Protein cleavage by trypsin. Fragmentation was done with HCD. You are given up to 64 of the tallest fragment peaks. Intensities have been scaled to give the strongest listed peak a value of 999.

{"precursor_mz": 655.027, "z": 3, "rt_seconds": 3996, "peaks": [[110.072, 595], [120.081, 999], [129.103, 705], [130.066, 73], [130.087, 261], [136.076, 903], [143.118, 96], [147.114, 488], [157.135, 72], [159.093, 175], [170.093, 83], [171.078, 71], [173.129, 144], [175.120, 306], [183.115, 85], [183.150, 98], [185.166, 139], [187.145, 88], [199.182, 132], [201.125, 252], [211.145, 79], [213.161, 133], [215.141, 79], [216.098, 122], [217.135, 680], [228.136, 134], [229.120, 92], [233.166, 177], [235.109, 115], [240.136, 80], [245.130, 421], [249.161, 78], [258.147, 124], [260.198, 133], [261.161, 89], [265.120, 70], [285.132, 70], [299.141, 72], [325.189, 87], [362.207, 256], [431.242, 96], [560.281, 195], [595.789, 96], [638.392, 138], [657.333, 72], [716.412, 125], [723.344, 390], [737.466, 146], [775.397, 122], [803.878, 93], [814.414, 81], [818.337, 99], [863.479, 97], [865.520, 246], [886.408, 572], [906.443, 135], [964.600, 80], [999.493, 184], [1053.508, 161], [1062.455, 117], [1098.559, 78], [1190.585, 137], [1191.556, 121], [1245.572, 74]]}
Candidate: LPVQTVVQVLYYEQQR - very high
Modifications: none | Formula: C90H143N23O26 | Calculated monoisotopic mass: 1962.0575 Da | Bonds covered: 10 of 15 | Measured neutral mass: 1962.059 Da | Order not shown by the fragments: L1-P2, V3-V6
Annotated peaks: y1 (175.120); y3 (431.242); y4 (560.281); y5 (723.344); y6 (886.408); y7 (999.493); y8 (1098.559); b2 (211.145); b6 (638.392); b7 (737.466); b8 (865.520); b9 (964.600); a2 (183.150); int PVQ (325.189); imm Y (136.076)